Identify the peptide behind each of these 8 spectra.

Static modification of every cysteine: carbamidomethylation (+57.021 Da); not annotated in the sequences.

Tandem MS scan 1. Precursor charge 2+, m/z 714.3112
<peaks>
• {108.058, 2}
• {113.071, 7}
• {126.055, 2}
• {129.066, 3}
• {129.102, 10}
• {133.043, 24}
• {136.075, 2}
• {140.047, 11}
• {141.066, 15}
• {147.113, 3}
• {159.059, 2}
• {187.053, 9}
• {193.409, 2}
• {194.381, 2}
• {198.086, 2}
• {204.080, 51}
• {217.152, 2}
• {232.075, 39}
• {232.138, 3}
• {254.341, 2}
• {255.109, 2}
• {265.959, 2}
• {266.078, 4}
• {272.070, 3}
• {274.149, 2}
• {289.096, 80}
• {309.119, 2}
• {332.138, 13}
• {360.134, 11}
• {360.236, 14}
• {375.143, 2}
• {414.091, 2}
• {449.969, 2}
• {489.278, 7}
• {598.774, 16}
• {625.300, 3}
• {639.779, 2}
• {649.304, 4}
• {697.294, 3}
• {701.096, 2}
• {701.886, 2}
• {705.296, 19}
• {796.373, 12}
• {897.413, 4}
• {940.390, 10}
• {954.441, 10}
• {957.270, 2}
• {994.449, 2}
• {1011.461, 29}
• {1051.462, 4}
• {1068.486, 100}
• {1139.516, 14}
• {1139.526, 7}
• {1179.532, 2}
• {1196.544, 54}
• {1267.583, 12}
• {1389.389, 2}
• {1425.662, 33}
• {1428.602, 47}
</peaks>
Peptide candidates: {"CAGAGGGTFCEGRK": "99%"}
Theoretical neutral mass: 1426.6082 Da; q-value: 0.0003; Organism: Nematostella vectensis
Fragment ions: 129.066 (internal-AG), 129.102 (y1-H2O+), 133.043 (a1+), 147.113 (y1+), 204.080 (a2+), 232.075 (b2+), 289.096 (b3+), 332.138 (a4+), 360.134 (b4+), 360.236 (y3+), 489.278 (y4+), 598.774 (y12++), 649.304 (y5+), 705.296 (precursor-H2O++), 796.373 (y6+), 897.413 (y7+), 954.441 (y8+), 994.449 (y9-NH3+), 1011.461 (y9+), 1051.462 (y10-NH3+), 1068.486 (y10+), 1139.526 (y11+), 1179.532 (y12-NH3+), 1196.544 (y12+), 1267.583 (y13+)

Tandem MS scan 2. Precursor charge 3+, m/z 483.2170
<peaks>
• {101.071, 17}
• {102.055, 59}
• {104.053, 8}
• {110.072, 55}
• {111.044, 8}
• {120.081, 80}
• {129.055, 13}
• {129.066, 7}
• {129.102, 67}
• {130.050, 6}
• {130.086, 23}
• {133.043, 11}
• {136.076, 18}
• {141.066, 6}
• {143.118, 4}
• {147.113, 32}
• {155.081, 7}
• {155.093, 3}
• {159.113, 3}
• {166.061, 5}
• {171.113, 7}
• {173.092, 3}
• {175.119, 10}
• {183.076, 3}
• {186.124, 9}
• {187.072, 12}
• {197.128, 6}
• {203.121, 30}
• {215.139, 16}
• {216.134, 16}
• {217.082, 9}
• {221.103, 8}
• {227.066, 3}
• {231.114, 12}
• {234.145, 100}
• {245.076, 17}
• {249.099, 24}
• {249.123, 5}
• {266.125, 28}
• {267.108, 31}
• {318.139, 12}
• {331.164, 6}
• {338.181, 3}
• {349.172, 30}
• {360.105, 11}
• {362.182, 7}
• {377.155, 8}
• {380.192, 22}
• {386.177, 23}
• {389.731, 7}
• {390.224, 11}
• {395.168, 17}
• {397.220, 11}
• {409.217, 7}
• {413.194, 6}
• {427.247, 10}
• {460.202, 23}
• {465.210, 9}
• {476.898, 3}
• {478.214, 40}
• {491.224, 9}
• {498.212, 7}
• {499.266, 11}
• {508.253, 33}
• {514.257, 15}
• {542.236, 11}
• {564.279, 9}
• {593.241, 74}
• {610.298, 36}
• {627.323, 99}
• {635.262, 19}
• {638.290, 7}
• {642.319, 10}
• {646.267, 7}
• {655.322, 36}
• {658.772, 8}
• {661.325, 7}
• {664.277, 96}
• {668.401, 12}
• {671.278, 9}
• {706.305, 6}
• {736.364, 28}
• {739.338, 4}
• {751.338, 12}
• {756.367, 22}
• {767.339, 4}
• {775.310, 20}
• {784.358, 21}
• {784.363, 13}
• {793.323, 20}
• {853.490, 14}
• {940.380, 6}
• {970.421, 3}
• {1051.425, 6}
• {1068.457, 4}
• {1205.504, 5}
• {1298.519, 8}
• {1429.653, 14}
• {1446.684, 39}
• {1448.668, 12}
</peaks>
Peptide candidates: {"LEHQFEADEDSK": "99%"}
Theoretical neutral mass: 1446.6263 Da; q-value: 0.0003; Organism: Nematostella vectensis
Fragment ions: 101.071 (Q immonium), 102.055 (E immonium), 110.072 (H immonium), 120.081 (F immonium), 129.102 (y1-H2O+), 130.086 (y1-NH3+), 147.113 (y1+), 187.072 (internal-AD), 215.139 (a2+), 216.134 (y2-H2O+), 217.082 (internal-DE-CO), 227.066 (internal-DE-H2O), 234.145 (y2+), 245.076 (internal-DE), 249.099 (internal-EH-H2O), 266.125 (internal-HQ), 267.108 (internal-EH), 331.164 (y3-H2O+), 349.172 (y3+), 360.105 (internal-DED), 362.182 (b3-H2O+), 377.155 (internal-EHQ-H2O), 380.192 (b3+), 395.168 (internal-EHQ), 413.194 (internal-HQF), 460.202 (y4-H2O+), 478.214 (y4+), 491.224 (b4-NH3+), 508.253 (b4+), 542.236 (internal-EHQF), 593.241 (y5+), 627.323 (a5+), 638.290 (b5-NH3+), 646.267 (y6-H2O+), 655.322 (b5+), 658.772 (y11-H2O++), 664.277 (y6+), 756.367 (a6+), 767.339 (b6-NH3+), 775.310 (y7-H2O+), 784.363 (b6+), 793.323 (y7+), 940.380 (y8+), 970.421 (b8+), 1051.425 (y9-NH3+), 1068.457 (y9+), 1205.504 (y10+)

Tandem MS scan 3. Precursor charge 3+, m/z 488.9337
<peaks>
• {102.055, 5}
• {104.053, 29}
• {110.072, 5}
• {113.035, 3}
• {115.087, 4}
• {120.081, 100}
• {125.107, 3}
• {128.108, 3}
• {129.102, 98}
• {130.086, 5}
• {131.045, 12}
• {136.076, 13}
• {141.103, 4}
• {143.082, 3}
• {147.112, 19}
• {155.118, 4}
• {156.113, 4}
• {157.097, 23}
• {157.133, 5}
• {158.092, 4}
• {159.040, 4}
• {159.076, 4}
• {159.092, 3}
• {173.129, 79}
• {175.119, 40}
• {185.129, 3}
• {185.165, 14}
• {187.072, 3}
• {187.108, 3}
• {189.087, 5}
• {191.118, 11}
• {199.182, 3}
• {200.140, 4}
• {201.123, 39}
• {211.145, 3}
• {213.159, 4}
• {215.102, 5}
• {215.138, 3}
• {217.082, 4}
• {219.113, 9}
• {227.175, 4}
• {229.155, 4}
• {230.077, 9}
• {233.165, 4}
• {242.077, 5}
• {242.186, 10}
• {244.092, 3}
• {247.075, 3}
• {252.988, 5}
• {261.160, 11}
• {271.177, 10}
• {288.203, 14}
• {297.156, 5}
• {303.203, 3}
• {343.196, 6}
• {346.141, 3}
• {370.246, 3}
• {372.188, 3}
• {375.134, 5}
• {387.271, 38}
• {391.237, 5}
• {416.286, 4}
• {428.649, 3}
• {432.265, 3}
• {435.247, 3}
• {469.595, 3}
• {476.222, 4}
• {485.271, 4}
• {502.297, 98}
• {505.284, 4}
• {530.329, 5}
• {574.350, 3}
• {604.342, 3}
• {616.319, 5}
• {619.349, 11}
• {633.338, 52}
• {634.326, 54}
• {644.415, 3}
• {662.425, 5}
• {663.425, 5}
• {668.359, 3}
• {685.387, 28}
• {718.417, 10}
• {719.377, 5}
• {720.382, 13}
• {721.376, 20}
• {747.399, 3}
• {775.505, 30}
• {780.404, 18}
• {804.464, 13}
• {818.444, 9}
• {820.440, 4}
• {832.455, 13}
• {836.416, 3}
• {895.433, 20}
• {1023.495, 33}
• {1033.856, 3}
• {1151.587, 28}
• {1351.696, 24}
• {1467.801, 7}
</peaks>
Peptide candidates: {"LSLKQDFMDVLR": "99%"}
Theoretical neutral mass: 1463.7806 Da; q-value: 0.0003; Organism: Nematostella vectensis
Fragment ions: 104.053 (M immonium), 120.081 (F immonium), 158.092 (y1-NH3+), 173.129 (a2+), 175.119 (y1+), 185.165 (internal-VL-CO), 187.108 (internal-DV-CO), 201.123 (b2+), 213.159 (internal-VL), 215.102 (internal-DV), 242.186 (internal-LK), 244.092 (internal-QD), 247.075 (internal-MD), 271.177 (y2-NH3+), 288.203 (y2+), 343.196 (b6++), 346.141 (internal-MDV), 370.246 (y3-NH3+), 372.188 (internal-KQD), 387.271 (y3+), 485.271 (y4-NH3+), 502.297 (y4+), 633.338 (y5+), 668.359 (b6-NH3+), 685.387 (b6+), 780.404 (y6+), 804.464 (a7+), 832.455 (b7+), 895.433 (y7+), 1023.495 (y8+), 1151.587 (y9+), 1351.696 (y11+)

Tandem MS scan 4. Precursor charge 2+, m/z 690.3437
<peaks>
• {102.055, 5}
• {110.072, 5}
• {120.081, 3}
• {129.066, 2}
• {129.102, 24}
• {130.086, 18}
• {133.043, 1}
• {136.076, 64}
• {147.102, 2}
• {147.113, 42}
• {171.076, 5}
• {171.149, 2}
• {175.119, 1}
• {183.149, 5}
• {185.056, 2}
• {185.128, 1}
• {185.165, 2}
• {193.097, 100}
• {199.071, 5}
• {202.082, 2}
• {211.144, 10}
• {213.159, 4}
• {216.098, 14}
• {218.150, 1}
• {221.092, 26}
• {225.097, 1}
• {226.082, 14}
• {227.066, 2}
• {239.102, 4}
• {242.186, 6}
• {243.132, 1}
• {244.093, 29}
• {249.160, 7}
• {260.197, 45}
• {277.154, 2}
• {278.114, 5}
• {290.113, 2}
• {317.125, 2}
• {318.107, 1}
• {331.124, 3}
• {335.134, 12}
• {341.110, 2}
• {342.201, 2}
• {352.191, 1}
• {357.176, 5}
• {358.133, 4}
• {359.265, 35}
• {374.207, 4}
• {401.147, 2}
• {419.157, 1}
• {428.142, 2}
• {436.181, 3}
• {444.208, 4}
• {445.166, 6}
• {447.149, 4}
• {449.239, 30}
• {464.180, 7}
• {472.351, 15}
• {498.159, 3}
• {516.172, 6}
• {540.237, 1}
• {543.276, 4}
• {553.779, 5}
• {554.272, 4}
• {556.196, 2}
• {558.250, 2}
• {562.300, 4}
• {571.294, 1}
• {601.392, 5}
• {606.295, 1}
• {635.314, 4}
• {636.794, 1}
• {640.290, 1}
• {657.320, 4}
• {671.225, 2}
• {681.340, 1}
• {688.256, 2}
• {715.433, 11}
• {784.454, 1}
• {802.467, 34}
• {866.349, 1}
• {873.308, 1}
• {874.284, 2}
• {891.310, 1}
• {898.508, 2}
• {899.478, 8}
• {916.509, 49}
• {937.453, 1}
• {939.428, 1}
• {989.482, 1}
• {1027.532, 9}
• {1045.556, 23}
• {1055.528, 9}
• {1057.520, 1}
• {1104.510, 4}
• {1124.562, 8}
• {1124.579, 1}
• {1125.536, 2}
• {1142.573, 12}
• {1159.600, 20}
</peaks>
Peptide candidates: {"GYNENSNEIVLK": "99%"}
Theoretical neutral mass: 1378.6729 Da; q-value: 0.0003; Organism: Nematostella vectensis
Fragment ions: 102.055 (E immonium), 129.102 (y1-H2O+), 130.086 (y1-NH3+), 136.076 (Y immonium), 147.113 (y1+), 185.165 (internal-IV-CO), 193.097 (a2+), 202.082 (internal-NS), 213.159 (internal-IV), 216.098 (internal-NE-CO), 221.092 (b2+), 226.082 (internal-NE-H2O), 242.186 (y2-H2O+), 243.132 (internal-EI), 244.093 (internal-NE), 260.197 (y2+), 278.114 (internal-YN), 317.125 (b3-H2O+), 318.107 (b3-NH3+), 331.124 (internal-ENS), 335.134 (b3+), 342.201 (internal-EIV), 357.176 (internal-NEI), 358.133 (internal-NEN), 359.265 (y3+), 436.181 (a4+), 444.208 (internal-SNEI), 445.166 (internal-NENS), 447.149 (b4-NH3+), 464.180 (b4+), 472.351 (y4+), 571.294 (y10-H2O++), 601.392 (y5+), 681.340 (precursor-H2O++), 715.433 (y6+), 784.454 (y7-H2O+), 802.467 (y7+), 891.310 (b8-NH3+), 898.508 (y8-H2O+), 899.478 (y8-NH3+), 916.509 (y8+), 1045.556 (y9+), 1142.573 (y10-NH3+), 1159.600 (y10+)

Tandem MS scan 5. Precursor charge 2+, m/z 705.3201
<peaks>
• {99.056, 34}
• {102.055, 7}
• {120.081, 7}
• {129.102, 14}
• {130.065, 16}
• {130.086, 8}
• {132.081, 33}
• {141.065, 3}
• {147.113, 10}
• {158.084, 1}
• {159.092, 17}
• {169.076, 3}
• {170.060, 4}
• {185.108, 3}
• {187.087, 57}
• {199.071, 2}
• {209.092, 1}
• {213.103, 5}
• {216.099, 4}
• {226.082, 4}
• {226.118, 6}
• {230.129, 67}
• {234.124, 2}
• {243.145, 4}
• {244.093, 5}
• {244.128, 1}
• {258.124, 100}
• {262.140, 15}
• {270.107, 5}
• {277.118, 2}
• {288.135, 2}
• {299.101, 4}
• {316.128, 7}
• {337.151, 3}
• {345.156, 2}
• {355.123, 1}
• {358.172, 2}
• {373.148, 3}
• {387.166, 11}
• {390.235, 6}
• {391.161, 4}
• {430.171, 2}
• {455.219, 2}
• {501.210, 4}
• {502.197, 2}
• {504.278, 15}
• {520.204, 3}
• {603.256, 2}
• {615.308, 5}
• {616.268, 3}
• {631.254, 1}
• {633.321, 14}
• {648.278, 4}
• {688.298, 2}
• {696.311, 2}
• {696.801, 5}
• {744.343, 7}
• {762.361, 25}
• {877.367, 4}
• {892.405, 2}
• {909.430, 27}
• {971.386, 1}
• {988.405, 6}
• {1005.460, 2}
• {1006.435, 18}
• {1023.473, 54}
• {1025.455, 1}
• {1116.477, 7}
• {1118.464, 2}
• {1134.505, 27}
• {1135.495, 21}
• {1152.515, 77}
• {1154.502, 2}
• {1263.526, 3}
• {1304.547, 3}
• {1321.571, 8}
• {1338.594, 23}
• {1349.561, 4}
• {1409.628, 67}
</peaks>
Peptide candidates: {"AWENFEENKDK": "99%"}
Theoretical neutral mass: 1408.6259 Da; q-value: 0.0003; Organism: Nematostella vectensis
Fragment ions: 102.055 (E immonium), 120.081 (F immonium), 129.102 (y1-H2O+), 130.086 (y1-NH3+), 147.113 (y1+), 159.092 (W immonium), 216.099 (internal-EN-CO), 226.082 (internal-EN-H2O), 230.129 (a2+), 243.145 (internal-NK), 244.093 (internal-EN), 244.128 (y2-H2O+), 258.124 (b2+), 262.140 (y2+), 277.118 (internal-FE), 288.135 (internal-WE-CO), 316.128 (internal-WE), 358.172 (internal-NKD), 373.148 (internal-ENF-H2O), 387.166 (b3+), 390.235 (y3+), 391.161 (internal-ENF), 430.171 (internal-WEN), 455.219 (y7++), 501.210 (b4+), 504.278 (y4+), 520.204 (internal-ENFE), 615.308 (y5-H2O+), 631.254 (b5-NH3+), 633.321 (y5+), 648.278 (b5+), 696.311 (precursor-H2O++), 696.801 (precursor-NH3++), 762.361 (y6+), 892.405 (y7-NH3+), 909.430 (y7+), 1005.460 (y8-H2O+), 1023.473 (y8+), 1134.505 (y9-H2O+), 1135.495 (y9-NH3+), 1152.515 (y9+), 1263.526 (b10+), 1321.571 (y10-NH3+), 1338.594 (y10+), 1409.628 (precursor+)

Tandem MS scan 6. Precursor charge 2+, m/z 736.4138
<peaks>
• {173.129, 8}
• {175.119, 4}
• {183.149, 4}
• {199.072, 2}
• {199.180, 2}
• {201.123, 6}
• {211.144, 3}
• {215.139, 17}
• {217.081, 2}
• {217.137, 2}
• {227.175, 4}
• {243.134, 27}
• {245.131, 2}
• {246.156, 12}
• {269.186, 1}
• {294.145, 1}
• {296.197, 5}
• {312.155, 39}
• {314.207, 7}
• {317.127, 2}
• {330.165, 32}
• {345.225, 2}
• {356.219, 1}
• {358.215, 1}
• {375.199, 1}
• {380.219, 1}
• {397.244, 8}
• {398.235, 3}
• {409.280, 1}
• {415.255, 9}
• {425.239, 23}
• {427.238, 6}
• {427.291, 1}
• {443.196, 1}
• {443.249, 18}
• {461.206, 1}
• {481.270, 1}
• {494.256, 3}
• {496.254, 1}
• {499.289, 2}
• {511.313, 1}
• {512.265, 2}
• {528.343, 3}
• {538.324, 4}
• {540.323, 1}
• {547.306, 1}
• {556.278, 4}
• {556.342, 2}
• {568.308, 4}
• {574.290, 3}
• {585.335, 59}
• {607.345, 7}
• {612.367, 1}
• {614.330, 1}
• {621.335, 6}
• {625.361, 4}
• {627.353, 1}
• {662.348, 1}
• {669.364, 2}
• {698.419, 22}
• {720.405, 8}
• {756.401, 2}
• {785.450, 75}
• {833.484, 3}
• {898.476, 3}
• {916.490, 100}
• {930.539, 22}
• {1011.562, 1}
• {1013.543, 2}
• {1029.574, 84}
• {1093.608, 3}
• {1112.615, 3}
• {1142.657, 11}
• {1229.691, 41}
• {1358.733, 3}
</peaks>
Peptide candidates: {"IESILMSLPLEAR": "99%"}
Theoretical neutral mass: 1470.8116 Da; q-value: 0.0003; Organism: Nematostella vectensis
Fragment ions: 173.129 (internal-SI-CO), 175.119 (y1+), 183.149 (internal-LP-CO), 199.072 (internal-ES-H2O), 199.180 (internal-IL-CO), 201.123 (internal-SI), 211.144 (internal-LP), 215.139 (a2+), 217.081 (internal-ES), 217.137 (internal-LM-CO), 227.175 (internal-IL), 243.134 (b2+), 245.131 (internal-LM), 246.156 (y2+), 296.197 (internal-SIL-H2O), 312.155 (b3-H2O+), 314.207 (internal-SIL), 330.165 (b3+), 358.215 (internal-ILM), 375.199 (y3+), 415.255 (a4+), 425.239 (b4-H2O+), 443.249 (b4+), 538.324 (b5-H2O+), 568.308 (y5-NH3+), 585.335 (y5+), 669.364 (b6-H2O+), 698.419 (y6+), 756.401 (b7-H2O+), 785.450 (y7+), 898.476 (y8-H2O+), 916.490 (y8+), 1011.562 (y9-H2O+), 1029.574 (y9+), 1142.657 (y10+), 1229.691 (y11+), 1358.733 (y12+)

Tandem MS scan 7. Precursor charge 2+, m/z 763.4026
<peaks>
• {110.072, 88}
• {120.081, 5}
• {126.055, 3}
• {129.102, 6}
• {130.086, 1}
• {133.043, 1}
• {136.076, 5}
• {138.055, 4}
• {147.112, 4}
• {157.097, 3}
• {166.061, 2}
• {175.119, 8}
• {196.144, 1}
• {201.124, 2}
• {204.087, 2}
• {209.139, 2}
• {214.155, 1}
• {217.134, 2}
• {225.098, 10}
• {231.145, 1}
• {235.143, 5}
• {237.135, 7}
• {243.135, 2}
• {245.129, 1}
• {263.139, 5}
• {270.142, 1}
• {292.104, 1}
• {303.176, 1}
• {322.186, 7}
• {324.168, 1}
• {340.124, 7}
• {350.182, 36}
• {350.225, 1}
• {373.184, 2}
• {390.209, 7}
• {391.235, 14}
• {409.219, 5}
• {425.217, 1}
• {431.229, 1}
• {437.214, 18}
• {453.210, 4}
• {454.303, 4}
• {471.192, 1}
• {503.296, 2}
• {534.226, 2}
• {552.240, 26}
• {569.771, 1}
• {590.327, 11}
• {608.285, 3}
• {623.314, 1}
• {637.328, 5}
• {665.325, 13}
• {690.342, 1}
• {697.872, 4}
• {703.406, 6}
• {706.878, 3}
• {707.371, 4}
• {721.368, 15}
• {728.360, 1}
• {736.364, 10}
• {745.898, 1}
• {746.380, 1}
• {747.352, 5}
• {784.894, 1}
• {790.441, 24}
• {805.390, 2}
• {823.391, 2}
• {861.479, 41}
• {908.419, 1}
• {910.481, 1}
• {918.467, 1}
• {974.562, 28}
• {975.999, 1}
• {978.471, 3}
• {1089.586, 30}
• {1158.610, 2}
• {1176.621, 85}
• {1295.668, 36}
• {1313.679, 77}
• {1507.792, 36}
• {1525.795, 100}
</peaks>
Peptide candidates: {"[Acetyl]-AVHSDIASLSLSQR": "99%"}
Theoretical neutral mass: 1524.7896 Da; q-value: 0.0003; Organism: Nematostella vectensis
Fragment ions: 110.072 (H immonium), 175.119 (y1+), 201.124 (internal-SL), 209.139 (internal-VH-CO), 225.098 (internal-HS), 237.135 (internal-VH), 303.176 (y2+), 322.186 (a3+), 324.168 (internal-VHS), 340.124 (internal-HSD), 350.182 (b3+), 373.184 (y3-NH3+), 390.209 (y3+), 409.219 (a4+), 437.214 (b4+), 453.210 (internal-HSDI), 503.296 (y4+), 534.226 (b5-H2O+), 552.240 (b5+), 590.327 (y5+), 637.328 (a6+), 665.325 (b6+), 697.872 (y13-H2O++), 703.406 (y6+), 706.878 (y13++), 736.364 (b7+), 790.441 (y7+), 805.390 (b8-H2O+), 823.391 (b8+), 861.479 (y8+), 918.467 (b9-H2O+), 974.562 (y9+), 1089.586 (y10+), 1158.610 (y11-H2O+), 1176.621 (y11+), 1295.668 (y12-H2O+), 1313.679 (y12+), 1525.795 (precursor+)

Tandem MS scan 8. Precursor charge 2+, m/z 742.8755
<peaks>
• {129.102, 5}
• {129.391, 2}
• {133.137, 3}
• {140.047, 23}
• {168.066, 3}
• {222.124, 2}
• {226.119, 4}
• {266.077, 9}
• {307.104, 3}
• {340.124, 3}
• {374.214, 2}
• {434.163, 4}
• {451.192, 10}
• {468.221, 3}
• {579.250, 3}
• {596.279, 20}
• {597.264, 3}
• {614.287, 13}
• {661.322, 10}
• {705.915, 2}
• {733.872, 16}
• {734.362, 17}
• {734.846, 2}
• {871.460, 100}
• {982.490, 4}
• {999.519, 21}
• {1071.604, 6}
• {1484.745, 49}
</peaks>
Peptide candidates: {"ENNKQPISAEAQR": "90%"}
Theoretical neutral mass: 1483.7379 Da; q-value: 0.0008; Organism: Nematostella vectensis
Fragment ions: 226.119 (internal-QP), 340.124 (b3-H2O+), 374.214 (y3+), 468.221 (b4-H2O+), 596.279 (b5-H2O+), 597.264 (b5-NH3+), 614.287 (b5+), 661.322 (y6+), 733.872 (precursor-H2O++), 734.362 (precursor-NH3++), 871.460 (y8+), 982.490 (b9+), 999.519 (y9+), 1484.745 (precursor+)

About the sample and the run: Organism(s): Nematostella vectensis. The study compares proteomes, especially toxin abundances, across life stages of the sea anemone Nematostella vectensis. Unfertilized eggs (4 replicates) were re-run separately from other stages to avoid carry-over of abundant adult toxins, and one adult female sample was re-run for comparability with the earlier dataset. Proteolytic enzyme: trypsin. Mass spectrometer used: Q Exactive. Peaks come from MaxQuant's processed lists, in which most multiply charged fragments are given as 1+.